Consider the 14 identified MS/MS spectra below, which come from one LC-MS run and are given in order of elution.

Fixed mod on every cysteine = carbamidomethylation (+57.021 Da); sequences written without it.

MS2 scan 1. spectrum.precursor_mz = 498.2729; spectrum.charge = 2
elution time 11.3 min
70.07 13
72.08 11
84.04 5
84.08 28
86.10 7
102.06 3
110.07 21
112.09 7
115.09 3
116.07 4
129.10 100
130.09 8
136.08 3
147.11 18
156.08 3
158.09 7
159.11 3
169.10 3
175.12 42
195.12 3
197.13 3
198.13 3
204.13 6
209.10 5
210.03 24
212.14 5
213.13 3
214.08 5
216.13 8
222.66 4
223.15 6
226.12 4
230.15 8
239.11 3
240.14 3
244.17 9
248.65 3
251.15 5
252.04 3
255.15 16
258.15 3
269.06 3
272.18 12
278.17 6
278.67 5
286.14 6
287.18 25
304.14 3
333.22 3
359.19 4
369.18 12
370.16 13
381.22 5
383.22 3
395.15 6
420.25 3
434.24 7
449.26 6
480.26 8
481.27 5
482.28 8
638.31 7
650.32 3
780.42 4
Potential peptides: {"SKTTSASSVK": 0.90}
Identified fragments: 129.10 y1-18, 84.08 K-17 immonium, 147.11 y1, 72.08 V immonium, 216.13 b2, 130.09 y1-17, 780.42 y8, 198.13 b2-18, 420.25 y4, 333.22 y3

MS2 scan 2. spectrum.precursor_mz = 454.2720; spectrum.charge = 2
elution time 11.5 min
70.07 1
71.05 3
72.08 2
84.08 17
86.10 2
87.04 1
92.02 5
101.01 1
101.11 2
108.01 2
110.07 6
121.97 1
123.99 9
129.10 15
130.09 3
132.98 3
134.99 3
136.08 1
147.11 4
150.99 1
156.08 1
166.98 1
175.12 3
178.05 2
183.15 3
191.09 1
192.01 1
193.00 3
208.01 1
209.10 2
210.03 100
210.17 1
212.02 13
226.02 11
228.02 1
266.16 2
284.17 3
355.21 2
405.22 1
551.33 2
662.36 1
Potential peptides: {"KVEPVAHK": 0.90}
Identified fragments: 84.08 K-17 immonium, 129.10 y1-18, 110.07 H immonium, 147.11 y1, 284.17 y2, 130.09 y1-17, 72.08 V immonium, 266.16 y2-18, 551.33 y5, 355.21 y3, 101.11 a1, 70.07 P immonium, 662.36 y6-18

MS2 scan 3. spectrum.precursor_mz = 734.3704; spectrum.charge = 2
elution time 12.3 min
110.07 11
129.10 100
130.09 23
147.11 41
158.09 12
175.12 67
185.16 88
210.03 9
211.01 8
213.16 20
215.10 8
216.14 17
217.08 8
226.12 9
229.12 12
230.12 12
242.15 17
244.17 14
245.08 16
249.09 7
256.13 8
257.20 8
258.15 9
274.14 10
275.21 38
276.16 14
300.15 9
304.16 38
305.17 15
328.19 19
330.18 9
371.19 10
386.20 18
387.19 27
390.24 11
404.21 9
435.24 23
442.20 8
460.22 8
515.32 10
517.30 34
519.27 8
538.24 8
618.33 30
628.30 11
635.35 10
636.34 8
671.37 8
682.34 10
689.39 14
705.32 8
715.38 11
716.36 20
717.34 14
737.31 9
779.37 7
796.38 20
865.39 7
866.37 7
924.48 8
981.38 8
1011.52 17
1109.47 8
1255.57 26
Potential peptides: {"IVDESKNYEDKK": 0.99}
Identified fragments: 129.10 y1-18, 185.16 a2, 147.11 y1, 275.21 y2, 1255.57 y10, 130.09 y1-17, 213.16 b2, 796.38 y6, 328.19 b3, 1011.52 y8, 628.30 y10(2+), 682.34 y5, 330.18 internal SKN, 924.48 y7, 519.27 y4, 257.20 y2-18, 779.37 y6-17

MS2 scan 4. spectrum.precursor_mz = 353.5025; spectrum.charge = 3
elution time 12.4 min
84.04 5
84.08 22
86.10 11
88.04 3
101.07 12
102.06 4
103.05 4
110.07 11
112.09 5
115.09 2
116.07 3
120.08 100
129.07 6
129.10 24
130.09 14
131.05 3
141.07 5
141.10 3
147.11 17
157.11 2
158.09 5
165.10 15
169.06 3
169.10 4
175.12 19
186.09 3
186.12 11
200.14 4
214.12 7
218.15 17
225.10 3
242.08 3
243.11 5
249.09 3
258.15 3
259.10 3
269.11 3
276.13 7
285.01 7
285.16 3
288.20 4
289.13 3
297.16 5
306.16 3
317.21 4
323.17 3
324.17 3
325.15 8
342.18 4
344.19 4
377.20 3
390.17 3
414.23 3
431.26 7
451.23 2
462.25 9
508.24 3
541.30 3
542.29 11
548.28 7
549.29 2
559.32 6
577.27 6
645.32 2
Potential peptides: {"ANVEHMTEK": 0.90}
Identified fragments: 129.10 y1-18, 84.08 K-17 immonium, 147.11 y1, 130.09 y1-17, 110.07 H immonium, 276.13 b5(2+), 84.04 E-18 immonium, 158.09 a2, 102.06 E immonium, 186.09 b2, 508.24 y4, 377.20 y3, 285.16 b3, 169.06 b2-17, 258.15 y2-18

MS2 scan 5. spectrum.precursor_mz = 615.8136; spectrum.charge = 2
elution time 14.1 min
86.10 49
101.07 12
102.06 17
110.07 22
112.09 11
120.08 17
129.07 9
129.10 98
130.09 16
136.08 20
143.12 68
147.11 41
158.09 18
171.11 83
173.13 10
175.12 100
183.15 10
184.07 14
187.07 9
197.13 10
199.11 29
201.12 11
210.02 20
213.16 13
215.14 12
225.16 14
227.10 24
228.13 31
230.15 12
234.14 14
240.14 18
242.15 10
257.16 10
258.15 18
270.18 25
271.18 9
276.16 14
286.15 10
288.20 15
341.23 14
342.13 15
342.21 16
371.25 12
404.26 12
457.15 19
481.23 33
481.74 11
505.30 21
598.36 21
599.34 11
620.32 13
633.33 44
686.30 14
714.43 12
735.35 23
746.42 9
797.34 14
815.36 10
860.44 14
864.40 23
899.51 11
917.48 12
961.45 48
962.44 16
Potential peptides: {"GLVPEDDTKEK": 0.99}
Identified fragments: 129.10 y1-18, 171.11 b2, 143.12 a2, 86.10 L/I immonium, 961.45 y8, 147.11 y1, 481.23 y8(2+), 270.18 b3, 864.40 y7, 735.35 y6, 505.30 y4, 258.15 y2-18, 102.06 E immonium, 130.09 y1-17, 342.13 internal PED, 686.30 internal PEDDTK, 276.16 y2, 620.32 y5, 404.26 y3

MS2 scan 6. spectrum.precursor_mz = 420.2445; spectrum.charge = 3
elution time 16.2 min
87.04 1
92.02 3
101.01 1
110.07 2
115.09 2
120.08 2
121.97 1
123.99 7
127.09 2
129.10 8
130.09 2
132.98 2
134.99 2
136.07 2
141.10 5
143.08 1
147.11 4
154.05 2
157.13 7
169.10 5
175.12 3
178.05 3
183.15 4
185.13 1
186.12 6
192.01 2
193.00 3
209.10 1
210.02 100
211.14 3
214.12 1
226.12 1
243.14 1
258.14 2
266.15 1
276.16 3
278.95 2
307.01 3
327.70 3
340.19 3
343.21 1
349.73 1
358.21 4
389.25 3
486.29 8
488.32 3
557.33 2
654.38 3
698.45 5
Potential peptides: {"NVLSM[Oxidation]PIVNKK": 0.90}
Identified fragments: 129.10 y1-18, 186.12 a2, 698.45 y6, 147.11 y1, 389.25 y3, 488.32 y4, 130.09 y1-17, 214.12 b2, 349.73 y6(2+)

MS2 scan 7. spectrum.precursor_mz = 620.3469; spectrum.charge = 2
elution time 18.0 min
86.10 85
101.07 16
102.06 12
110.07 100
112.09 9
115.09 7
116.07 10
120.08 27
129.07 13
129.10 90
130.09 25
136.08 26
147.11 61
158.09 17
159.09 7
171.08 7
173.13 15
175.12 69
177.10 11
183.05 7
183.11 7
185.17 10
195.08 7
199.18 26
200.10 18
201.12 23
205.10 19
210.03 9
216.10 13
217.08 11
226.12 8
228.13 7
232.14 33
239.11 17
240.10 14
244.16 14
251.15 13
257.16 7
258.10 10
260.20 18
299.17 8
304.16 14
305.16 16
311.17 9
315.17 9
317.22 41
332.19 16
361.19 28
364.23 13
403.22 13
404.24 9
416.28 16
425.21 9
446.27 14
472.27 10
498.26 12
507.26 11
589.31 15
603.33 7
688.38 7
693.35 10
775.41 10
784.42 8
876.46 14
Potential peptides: {"IIHTSVWAGQK": 0.99}
Identified fragments: 110.07 H immonium, 129.10 y1-18, 86.10 L/I immonium, 147.11 y1, 199.18 a2, 130.09 y1-17, 332.19 y3, 101.07 Q immonium, 589.31 y5, 876.46 y8, 364.23 b3, 403.22 y4, 498.26 y9-18(2+), 507.26 y9(2+), 775.41 y7, 425.21 internal HTSV, 315.17 y3-17, 159.09 W immonium, 688.38 y6, 257.16 y2-18

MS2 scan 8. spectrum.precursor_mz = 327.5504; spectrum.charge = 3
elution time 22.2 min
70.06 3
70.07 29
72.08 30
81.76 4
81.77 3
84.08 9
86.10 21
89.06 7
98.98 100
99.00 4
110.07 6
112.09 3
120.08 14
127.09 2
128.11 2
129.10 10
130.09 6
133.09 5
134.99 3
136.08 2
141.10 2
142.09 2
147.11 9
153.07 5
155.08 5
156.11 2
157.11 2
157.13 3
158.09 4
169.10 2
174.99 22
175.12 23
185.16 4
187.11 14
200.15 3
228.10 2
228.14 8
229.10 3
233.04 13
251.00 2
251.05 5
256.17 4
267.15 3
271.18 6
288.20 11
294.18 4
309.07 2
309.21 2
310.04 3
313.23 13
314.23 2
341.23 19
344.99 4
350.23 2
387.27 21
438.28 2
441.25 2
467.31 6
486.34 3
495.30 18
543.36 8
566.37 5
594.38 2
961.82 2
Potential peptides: {"RALPGVVLR": 0.99}
Identified fragments: 72.08 V immonium, 70.07 P immonium, 175.12 y1, 86.10 L/I immonium, 387.27 y3, 341.23 b3, 495.30 b5, 313.23 a3, 288.20 y2, 543.36 y5, 228.14 b2, 271.18 y2-17, 467.31 a5, 155.08 internal PG, 158.09 y1-17, 256.17 internal GVV, 486.34 y4, 112.09 R-17 immonium, 127.09 internal PG-28, 157.11 y1-18, 438.28 b4

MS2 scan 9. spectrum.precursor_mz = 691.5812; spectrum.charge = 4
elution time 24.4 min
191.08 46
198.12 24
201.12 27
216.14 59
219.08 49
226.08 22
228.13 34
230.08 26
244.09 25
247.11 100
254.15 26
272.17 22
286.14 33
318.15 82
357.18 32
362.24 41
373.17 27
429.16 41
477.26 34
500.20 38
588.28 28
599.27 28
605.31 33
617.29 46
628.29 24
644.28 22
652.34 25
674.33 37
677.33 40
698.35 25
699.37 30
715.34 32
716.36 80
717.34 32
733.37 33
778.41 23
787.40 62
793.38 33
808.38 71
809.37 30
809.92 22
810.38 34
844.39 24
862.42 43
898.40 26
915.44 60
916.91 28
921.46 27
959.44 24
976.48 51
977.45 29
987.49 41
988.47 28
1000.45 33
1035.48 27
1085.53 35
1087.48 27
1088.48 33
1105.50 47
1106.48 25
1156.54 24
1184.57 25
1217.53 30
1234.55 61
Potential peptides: {"VM[Oxidation]ALGDLSKPSEDAVEENEQQDSKK": 0.90}
Identified fragments: 247.11 b2, 318.15 b3, 716.36 b7, 1234.55 y10, 976.48 y8, 1105.50 y9, 862.42 y7, 429.16 internal PSED, 362.24 y3, 500.20 internal PSEDA, 477.26 y4, 286.14 internal LGD, 1088.48 y9-17, 733.37 y6, 357.18 internal ALGD, 1217.53 y10-17, 599.27 internal PSEDAV, 916.91 y16(2+), 373.17 internal GDLS, 1087.48 y9-18, 698.35 b7-18, 959.44 y8-17

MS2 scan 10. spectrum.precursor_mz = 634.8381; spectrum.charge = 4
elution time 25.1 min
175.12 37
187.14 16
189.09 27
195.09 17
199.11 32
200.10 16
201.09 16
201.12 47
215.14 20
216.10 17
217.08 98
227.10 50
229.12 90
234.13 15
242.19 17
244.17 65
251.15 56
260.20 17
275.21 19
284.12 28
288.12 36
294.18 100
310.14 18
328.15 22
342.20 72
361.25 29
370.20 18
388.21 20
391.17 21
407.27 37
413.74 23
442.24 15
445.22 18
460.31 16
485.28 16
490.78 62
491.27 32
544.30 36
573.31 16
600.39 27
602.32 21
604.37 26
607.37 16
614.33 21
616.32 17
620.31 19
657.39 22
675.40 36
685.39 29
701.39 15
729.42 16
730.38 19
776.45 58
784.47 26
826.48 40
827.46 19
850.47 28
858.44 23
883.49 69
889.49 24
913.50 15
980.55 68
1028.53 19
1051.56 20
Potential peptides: {"IHHGVIEDKQPETYLTATDLKK": 0.90}
Identified fragments: 776.45 y7, 251.15 b2, 544.30 b5, 675.40 y6, 604.37 y5, 657.39 b6, 388.21 b3, 275.21 y2, 370.20 b3-18, 445.22 b4

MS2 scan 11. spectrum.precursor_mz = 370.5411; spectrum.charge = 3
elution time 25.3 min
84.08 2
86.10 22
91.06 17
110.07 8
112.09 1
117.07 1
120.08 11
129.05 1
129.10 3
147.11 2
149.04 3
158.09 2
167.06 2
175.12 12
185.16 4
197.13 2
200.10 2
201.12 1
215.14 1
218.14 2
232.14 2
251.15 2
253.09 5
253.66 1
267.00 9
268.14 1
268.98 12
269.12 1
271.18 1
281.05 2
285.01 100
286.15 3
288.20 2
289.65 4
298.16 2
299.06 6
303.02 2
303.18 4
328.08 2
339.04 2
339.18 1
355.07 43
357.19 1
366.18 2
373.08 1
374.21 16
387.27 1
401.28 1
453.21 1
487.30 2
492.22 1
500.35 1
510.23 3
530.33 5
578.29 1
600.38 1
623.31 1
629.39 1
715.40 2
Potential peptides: {"GSLHDLLAQR": 0.99}
Identified fragments: 86.10 L/I immonium, 374.21 y3, 175.12 y1, 110.07 H immonium, 303.18 y2, 510.23 b5, 286.15 y2-17, 487.30 y4, 158.09 y1-17, 715.40 y6, 366.18 internal LHD, 117.07 a2, 623.31 b6, 357.19 y3-17, 112.09 R-17 immonium, 600.38 y5, 492.22 b5-18, 453.21 internal SLHD

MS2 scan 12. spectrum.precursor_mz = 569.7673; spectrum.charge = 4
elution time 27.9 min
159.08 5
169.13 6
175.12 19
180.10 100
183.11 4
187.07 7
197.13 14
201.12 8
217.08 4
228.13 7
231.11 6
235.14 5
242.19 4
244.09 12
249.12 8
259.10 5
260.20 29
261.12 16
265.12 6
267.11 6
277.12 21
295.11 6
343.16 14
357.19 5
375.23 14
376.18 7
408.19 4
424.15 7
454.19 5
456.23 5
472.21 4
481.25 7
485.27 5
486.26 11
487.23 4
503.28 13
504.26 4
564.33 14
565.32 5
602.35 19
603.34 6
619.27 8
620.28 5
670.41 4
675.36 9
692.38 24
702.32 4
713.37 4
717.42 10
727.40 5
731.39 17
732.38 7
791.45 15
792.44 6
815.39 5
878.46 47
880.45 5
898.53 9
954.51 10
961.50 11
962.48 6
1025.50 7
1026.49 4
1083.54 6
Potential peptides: {"ADETKDEQFEEYVQNFKR": 0.90}
Identified fragments: 692.38 y5, 175.12 y1, 791.45 y6, 564.33 y4, 954.51 y7, 675.36 y5-17, 187.07 b2, 1083.54 y8, 159.08 a2

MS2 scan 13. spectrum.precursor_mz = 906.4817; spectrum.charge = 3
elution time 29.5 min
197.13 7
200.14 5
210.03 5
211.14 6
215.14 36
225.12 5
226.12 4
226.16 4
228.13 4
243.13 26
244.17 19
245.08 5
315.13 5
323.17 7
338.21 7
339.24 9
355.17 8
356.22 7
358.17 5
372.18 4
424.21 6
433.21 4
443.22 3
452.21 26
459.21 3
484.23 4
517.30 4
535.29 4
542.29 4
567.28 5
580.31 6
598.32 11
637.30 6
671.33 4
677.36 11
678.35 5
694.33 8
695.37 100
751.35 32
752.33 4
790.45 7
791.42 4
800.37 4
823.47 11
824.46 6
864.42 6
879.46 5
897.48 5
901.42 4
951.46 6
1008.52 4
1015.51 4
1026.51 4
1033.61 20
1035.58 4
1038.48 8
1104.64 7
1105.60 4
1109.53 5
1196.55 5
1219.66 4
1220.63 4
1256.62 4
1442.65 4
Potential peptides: {"EIIAQDKVEETLEDAPLKPPQEPK": 0.90}
Identified fragments: 695.37 y6, 215.14 a2, 452.21 internal PPQE, 243.13 b2, 1033.61 y9, 244.17 y2, 677.36 y6-18, 823.47 y7, 598.32 y5, 339.24 internal PLK, 356.22 b3, 323.17 internal PPQ, 338.21 b3-18, 1104.64 y10, 580.31 y5-18, 211.14 internal PL, 678.35 y6-17, 245.08 internal ED, 315.13 internal AQD, 225.12 b2-18, 226.12 internal PQ, 1219.66 y11, 226.16 y2-18, 1256.62 b11, 517.30 y9(2+), 443.22 internal AQDK, 459.21 internal VEET

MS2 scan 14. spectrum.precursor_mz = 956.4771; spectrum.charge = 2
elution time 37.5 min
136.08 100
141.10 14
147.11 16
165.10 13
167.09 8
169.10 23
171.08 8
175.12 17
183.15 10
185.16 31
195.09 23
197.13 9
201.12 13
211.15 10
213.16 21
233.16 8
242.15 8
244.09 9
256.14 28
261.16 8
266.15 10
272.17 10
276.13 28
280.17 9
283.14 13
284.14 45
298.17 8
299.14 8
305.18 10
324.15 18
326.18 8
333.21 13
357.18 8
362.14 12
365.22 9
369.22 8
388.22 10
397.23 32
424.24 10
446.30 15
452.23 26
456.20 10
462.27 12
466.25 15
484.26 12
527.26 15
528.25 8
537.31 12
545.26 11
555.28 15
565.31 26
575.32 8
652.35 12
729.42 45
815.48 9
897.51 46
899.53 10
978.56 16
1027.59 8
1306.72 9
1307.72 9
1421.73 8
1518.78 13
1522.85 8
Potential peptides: {"HGFNVAQTMFTLLM[Oxidation]TGK": 0.90}
Identified fragments: 452.23 y4, 565.31 y5, 195.09 b2, 324.15 b3-18, 147.11 y1, 555.28 b5, 388.22 y4-64, 305.18 y3, 456.20 b4

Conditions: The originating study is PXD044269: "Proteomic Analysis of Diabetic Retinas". In terms of species, the sample is from Mus musculus. Sample details: strain: C57BL/6J; material: retina; extract: global proteome (no glycan enrichment). Proteins were subjected to digestion with trypsin. Setup: LTQ Orbitrap Velos, HCD.